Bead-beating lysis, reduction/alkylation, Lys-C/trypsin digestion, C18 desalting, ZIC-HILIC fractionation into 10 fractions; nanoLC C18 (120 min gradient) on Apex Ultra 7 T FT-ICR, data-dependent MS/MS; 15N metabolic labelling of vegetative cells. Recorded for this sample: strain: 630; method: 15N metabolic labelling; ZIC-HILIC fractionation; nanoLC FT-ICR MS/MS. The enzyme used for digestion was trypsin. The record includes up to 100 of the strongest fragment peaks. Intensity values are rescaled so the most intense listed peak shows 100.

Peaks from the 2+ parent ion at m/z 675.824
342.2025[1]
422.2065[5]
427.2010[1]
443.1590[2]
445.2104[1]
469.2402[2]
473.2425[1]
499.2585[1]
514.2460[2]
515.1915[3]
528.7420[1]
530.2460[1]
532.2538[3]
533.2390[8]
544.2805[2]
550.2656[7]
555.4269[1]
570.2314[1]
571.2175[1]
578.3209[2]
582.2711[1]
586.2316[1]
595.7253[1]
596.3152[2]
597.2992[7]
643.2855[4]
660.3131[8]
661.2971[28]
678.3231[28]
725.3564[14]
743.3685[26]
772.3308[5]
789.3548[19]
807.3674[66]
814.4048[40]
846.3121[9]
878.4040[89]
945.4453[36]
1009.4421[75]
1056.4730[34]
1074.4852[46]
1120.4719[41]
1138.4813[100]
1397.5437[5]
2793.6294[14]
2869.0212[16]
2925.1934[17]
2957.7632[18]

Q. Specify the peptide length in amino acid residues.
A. The peptide is 12 residues long.

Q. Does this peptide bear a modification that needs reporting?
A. Yes. The peptide carries the following: oxidation on M9.

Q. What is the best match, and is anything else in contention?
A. LVEMAEQQM(ox)AGK
Confidence: 0.99

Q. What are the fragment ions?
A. 342.20 [b3+]; 422.21 [y4+]; 473.24 [b4+]; 533.24 [y5-NH3+]; 544.28 [b5+]; 550.27 [y5+]; 661.30 [y6-NH3+]; 678.32 [y6+]; 743.37 [y7-CH4SO+]; 789.35 [y7-H2O+]; 807.37 [y7+]; 814.40 [y8-CH4SO+]; 878.40 [y8+]; 945.45 [y9-CH4SO+]; 1009.44 [y9+]; 1074.49 [y10-CH4SO+]; 1120.47 [y10-H2O+]; 1138.48 [y10+]

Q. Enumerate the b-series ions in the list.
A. b3, b4 and b5.